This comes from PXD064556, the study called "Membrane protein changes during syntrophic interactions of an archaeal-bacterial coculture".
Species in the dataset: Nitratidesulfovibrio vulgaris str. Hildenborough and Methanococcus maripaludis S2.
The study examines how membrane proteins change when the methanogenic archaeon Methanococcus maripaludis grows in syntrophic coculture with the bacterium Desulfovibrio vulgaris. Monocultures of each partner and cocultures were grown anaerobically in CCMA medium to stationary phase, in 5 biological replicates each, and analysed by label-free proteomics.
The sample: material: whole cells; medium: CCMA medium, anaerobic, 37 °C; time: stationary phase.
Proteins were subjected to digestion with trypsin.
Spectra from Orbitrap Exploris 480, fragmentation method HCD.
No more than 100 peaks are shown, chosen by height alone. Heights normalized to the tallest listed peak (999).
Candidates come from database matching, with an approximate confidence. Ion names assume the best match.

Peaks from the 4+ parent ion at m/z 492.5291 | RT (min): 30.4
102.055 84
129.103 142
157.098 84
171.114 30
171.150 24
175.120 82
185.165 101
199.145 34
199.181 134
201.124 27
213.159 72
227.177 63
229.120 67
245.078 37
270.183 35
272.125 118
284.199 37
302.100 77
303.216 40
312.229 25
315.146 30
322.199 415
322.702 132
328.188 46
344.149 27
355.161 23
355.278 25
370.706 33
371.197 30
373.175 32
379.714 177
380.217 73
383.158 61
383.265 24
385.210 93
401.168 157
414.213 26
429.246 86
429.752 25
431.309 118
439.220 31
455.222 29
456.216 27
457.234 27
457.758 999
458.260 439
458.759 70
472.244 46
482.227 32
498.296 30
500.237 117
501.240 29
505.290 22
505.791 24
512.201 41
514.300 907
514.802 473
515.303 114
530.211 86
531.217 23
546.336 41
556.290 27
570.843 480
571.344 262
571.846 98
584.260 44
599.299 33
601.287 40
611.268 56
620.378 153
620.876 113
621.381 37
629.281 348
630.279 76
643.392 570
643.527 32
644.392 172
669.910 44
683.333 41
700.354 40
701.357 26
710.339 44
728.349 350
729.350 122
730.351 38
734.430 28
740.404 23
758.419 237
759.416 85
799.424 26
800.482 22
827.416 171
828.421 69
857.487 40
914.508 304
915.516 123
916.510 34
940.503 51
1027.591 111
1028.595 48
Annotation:
mz,ion
175.120,y1
303.216,y2
431.309,y3
546.336,y4
643.392,y5
322.199,y5^2
758.419,y6
379.714,y6^2
857.487,y7
429.246,y7^2
914.508,y8
457.758,y8^2
1027.591,y9
514.300,y9^2
570.843,y10^2
620.378,y11^2
669.910,y12^2
734.430,y13^2
157.098,b2
272.125,b3
401.168,b4
500.237,b5
629.281,b6
728.349,b7
827.416,b8
940.503,b9
740.404,y6-H2O
370.706,y6-H2O^2
371.197,y6-NH3^2
505.290,y9-H2O^2
505.791,y9-NH3^2
383.158,b4-H2O
482.227,b5-H2O
611.268,b6-H2O
710.339,b7-H2O
129.103,a2
373.175,a4
472.244,a5
601.287,a6
700.354,a7
799.424,a8
171.114,internal LG
171.150,internal VV-CO
185.165,internal VI-CO
199.145,internal VV
199.181,internal IL-CO
201.124,internal EV-CO
213.159,internal VI
227.177,internal IL
229.120,internal EV
245.078,internal DE
270.183,internal LGV
284.199,internal ILG
302.100,internal GDE
312.229,internal VVI
328.188,internal VEV
344.149,internal DEV
383.265,internal VILG
385.210,internal LGVD
457.234,internal EVEV
102.055,immonium E
322.702,y5^2 M+1
380.217,y6^2 M+1
429.752,y7^2 M+1
458.260,y8^2 M+1
458.759,y8^2 M+2
501.240,b5 M+1
514.802,y9^2 M+1
515.303,y9^2 M+2
571.344,y10^2 M+1
571.846,y10^2 M+2
620.876,y11^2 M+1
621.381,y11^2 M+2
630.279,b6 M+1
644.392,y5 M+1
701.357,a7 M+1
729.350,b7 M+1
730.351,b7 M+2
759.416,y6 M+1
828.421,b8 M+1
915.516,y8 M+1
1028.595,y9 M+1
Peptide call: VGDEVEVVILGVDPDKKR, 0.99
Mods: none
Monoisotopic mass: 1966.0735 Da
Matched intensity: 95%
Cleavages seen: 16 of 17
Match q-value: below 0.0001
Source protein: Small ribosomal subunit protein bS1 (rpsA, Q726F8)
Order taken from the database: V1-G2